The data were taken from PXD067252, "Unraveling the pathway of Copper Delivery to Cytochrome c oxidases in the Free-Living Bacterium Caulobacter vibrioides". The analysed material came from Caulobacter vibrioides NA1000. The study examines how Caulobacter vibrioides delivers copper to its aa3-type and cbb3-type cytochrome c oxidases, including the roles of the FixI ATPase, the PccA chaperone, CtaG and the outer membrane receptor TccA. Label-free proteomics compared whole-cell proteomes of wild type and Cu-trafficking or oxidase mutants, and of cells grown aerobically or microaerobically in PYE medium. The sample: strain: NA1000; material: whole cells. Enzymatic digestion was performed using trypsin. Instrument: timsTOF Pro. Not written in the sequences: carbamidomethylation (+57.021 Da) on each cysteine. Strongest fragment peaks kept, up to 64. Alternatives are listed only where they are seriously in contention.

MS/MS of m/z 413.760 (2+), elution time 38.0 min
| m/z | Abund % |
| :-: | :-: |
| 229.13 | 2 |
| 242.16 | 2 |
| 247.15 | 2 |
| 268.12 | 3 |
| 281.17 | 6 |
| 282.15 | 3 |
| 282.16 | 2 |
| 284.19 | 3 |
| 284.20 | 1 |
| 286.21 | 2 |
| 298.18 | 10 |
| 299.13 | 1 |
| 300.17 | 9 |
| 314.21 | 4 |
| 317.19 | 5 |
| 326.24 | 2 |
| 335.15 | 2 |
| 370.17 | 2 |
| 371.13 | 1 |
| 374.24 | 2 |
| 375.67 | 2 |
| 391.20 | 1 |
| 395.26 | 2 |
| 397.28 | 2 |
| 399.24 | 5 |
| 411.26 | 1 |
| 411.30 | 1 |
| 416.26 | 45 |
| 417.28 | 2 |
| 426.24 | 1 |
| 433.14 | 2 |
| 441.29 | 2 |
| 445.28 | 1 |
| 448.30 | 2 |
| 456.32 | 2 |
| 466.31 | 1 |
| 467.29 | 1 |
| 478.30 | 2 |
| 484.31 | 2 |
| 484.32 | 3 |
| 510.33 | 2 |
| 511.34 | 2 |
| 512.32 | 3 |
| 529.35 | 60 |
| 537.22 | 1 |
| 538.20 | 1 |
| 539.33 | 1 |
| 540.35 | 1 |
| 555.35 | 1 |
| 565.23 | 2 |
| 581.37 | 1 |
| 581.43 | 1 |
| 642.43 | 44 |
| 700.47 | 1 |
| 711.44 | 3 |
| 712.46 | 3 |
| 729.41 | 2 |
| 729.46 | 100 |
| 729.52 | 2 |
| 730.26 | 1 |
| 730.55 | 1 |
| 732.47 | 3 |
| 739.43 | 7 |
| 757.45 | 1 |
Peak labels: y3 +AAR (317.19) | y4 +V (416.26) | y5 +I (529.35) | y6 +L (642.43) | y7 +S (729.46) | b3 +PSL (298.18) | b4 +I (411.26) | b5 +V (510.33) | y2-NH3 (229.13) | y3-NH3 (300.17) | y4-NH3 (399.24) | int IVA (284.19) | int SLI (314.21) | int LIV (326.24) | int LIVA (397.28)
Proposed peptides:
  PSLIVAAR, near certain
Mods: none
Formula: C37H67N11O10
Calculated mass: 825.5072 Da
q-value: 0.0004
Protein match: UDP-2,3-diacylglucosamine pyrophosphatase LpxI (lpxI, Q9A716)
Residues: 94-101
Stretches of unproven order: A6-R8